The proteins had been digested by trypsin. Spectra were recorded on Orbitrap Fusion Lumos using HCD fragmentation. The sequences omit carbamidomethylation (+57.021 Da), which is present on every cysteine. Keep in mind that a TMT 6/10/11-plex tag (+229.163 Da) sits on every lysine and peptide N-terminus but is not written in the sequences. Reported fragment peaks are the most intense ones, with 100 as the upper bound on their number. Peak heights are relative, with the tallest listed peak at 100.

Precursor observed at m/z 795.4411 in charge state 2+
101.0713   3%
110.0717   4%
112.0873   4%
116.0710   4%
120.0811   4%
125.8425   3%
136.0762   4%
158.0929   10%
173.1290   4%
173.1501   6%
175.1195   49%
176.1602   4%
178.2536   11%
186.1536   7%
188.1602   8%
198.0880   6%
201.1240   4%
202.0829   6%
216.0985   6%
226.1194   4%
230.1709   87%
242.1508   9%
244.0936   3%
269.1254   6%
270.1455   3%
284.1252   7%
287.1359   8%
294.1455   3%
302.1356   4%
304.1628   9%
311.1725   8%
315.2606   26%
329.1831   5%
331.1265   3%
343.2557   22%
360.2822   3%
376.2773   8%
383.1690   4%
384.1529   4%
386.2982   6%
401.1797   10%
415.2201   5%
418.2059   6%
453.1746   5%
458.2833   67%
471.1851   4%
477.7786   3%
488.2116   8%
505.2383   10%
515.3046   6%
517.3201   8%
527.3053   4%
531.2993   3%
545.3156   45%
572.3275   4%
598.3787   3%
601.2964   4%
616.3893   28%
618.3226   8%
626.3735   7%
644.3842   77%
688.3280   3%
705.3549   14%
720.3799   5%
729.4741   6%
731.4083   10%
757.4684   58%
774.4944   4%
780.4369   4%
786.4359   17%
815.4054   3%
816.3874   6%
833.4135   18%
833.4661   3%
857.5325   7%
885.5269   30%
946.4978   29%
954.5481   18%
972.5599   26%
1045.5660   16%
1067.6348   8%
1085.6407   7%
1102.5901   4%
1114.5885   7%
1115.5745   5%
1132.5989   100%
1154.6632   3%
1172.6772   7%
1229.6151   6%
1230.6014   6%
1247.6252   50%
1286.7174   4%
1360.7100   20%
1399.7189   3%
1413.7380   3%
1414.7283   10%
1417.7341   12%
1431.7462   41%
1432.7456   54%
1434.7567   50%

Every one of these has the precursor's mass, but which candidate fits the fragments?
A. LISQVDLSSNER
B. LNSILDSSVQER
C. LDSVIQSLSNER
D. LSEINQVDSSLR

Answer: C

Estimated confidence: 0.99
Interpreted peaks: y1 175.1195; y2 304.1628; y3 418.2059; y4 505.2383; y5 618.3226; y6 705.3549; y7 833.4135; y8 946.4978; y9 1045.5660; y10 1132.5989; y11 1247.6252; b1 343.2557; b2 458.2833; b3 545.3156; b4 644.3842; b5 757.4684; b6 885.5269; b7 972.5599; b8 1085.6407; b9 1172.6772; b10 1286.7174; y1-NH3 158.0929; y2-NH3 287.1359; y3-NH3 401.1797; y4-NH3 488.2116; y5-NH3 601.2964; y6-NH3 688.3280; y7-H2O 815.4054; y7-NH3 816.3874; y10-H2O 1114.5885; y10-NH3 1115.5745; y11-H2O 1229.6151; y11-NH3 1230.6014; b3-H2O 527.3053; b4-H2O 626.3735; b7-H2O 954.5481; b8-H2O 1067.6348; b9-H2O 1154.6632; a1 315.2606; a3 517.3201; a4 616.3893; a5 729.4741; a6 857.5325; precursor-H2O++ 786.4359; internal SL-CO 173.1290; internal QS-H2O 198.0880; internal SL 201.1240; internal SN 202.0829; internal QS 216.0985; internal IQ 242.1508; internal NE 244.0936; internal DSV-H2O 284.1252; internal DSV 302.1356; internal IQS-H2O 311.1725; internal IQS 329.1831; internal SNE 331.1265; internal DSVI 415.2201; imm. Q 101.0713; imm. R-NH3 112.0873; tag ion 230.1709